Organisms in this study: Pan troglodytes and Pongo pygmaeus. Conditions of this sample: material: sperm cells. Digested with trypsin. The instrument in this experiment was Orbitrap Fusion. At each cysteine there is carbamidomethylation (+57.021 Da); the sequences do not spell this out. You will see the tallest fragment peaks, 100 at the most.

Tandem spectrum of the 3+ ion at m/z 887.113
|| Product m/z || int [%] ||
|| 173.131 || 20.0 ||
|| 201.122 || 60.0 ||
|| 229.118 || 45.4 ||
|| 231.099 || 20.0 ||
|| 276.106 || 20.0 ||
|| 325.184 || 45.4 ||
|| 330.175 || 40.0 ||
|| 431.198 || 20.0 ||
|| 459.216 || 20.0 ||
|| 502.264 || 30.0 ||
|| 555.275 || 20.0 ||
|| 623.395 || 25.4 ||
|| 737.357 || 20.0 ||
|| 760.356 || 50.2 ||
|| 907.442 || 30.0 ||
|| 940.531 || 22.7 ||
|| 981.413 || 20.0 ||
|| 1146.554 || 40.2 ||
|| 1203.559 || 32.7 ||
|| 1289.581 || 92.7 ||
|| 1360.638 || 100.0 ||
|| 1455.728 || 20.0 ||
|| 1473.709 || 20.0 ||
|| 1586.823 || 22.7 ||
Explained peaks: 760.36 y6; 907.44 y7 +F; 1289.58 y11; 1360.64 y12 +A; 1473.71 y13 +L; 737.36 y13(2+); 1586.82 y14 +L; 229.12 b2 +DI; 459.22 b4 +TE; 1455.73 y13-18; 201.12 a2; 231.10 internal TE
Putative peptide: DITELLM[Oxidation]QLLLASGHTFPCQLDK 90%
Chemical formula: C117H191N29O37S2 | Matched intensity: 60% | Cleavages seen: 8 of 22 | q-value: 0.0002 | Observed mass: 2658.317 Da